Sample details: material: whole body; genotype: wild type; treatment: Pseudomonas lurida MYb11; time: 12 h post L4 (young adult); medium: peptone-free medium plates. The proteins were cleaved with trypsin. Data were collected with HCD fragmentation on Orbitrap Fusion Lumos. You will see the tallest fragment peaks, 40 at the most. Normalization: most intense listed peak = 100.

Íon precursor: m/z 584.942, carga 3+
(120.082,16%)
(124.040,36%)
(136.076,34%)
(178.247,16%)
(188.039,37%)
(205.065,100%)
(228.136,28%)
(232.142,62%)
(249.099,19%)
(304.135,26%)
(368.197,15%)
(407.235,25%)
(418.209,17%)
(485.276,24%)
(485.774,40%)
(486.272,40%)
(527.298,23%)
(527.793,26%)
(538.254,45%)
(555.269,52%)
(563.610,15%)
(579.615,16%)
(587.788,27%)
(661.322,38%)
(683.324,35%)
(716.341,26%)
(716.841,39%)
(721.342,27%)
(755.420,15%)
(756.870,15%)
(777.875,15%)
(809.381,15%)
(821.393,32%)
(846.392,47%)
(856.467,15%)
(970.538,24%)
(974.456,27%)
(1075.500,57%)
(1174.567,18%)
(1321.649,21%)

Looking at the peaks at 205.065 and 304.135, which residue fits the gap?
That is a gap of 99.070, so it matches valine (V) (residue mass 99.068).

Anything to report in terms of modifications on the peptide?
Yes. Mods: oxidation on M2.

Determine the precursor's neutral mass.
Neutral mass: 1751.804 Da; formula: (m/z − 1.00728) × 3.

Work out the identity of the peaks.
y2+	232.142
y4+	418.209
y5+	555.269
y6+	683.324
y7+	846.392
y8+	974.456
y9+	1075.500
y9++	538.254
y10+	1174.567
y10++	587.788
y11+	1321.649
y11++	661.322
b2+	205.065
b3+	304.135
y12-H2O++	716.341
y12-NH3++	716.841
b4-CH4SO+	368.197
precursor-CH4SO+++	563.610
int VQ	228.136
immonium F	120.082
immonium Y	136.076

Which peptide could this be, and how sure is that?
GM[Oxidation]VQFVTQYQHADGR
Estimated probability: 99%